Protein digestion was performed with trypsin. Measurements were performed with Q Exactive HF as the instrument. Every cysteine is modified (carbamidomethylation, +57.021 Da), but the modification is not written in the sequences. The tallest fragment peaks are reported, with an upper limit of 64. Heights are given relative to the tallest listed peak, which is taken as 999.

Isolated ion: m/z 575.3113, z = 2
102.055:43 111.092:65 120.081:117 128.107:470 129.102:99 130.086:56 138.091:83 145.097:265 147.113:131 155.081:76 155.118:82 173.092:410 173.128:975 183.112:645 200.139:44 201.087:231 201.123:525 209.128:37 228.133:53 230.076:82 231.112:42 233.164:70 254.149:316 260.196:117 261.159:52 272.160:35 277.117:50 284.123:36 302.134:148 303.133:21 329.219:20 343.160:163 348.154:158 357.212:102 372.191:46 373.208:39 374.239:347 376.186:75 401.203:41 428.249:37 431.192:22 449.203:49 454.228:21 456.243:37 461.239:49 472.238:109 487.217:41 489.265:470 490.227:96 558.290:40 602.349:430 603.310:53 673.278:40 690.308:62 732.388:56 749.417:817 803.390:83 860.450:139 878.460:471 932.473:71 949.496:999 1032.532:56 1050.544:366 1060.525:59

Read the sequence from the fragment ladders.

The precursor is at m/z 575.3113, its charge is 2+, and its neutral mass is 1148.608 Da.

y ladder (C-terminus first), start = water + proton (19.018):
y1 147.113: +128.095 = K
y2 260.196: +113.083 = L/I
y3 374.239: +114.043 = N
y4 489.265: +115.026 = D
y5 602.349: +113.084 = L/I
y6 749.417: +147.068 = F
y7 878.460: +129.043 = E
y8 949.496: +71.036 = A
y9 1050.544: +101.048 = T
Difference between MH+ and the last y ion: 99.07 = V

b series, N-terminal end first, starting from the mass of a proton (1.007):
b2 201.123: +200.116 = a gap, perhaps L/I + S, or T + V
b3 272.160: +71.037 = A
b4 401.203: +129.043 = E

The peptide comes out as VTAEFLDNLK, calculated mass 1148.608 Da. The masses do not tell L from I, so that choice is not read from the ladders.

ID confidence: near certain, 99%
Ion assignments: 147.113: y1, 260.196: y2, 374.239: y3, 489.265: y4, 602.349: y5, 749.417: y6, 878.460: y7, 949.496: y8, 1050.544: y9, 201.123: b2, 272.160: b3, 401.203: b4, 129.102: y1-H2O, 130.086: y1-NH3, 357.212: y3-NH3, 472.238: y4-NH3, 732.388: y6-NH3, 860.450: y7-H2O, 932.473: y8-NH3, 1032.532: y9-H2O, 183.112: b2-H2O, 254.149: b3-H2O, 173.128: a2, 373.208: a4, 145.097: int. TA-CO, 155.081: int. TA-H2O, 173.092: int. TA, 200.139: int. NL-CO, 201.087: int. AE, 228.133: int. NL, 230.076: int. DN, 233.164: int. FL-CO, 261.159: int. FL, 277.117: int. EF, 284.123: int. TAE-H2O, 302.134: int. TAE, 343.160: int. LDN, 348.154: int. AEF, 376.186: int. FLD, 449.203: int. TAEF, 456.243: int. LDNL, 461.239: int. AEFL, 490.227: int. FLDN, 102.055: immonium E, 120.081: immonium F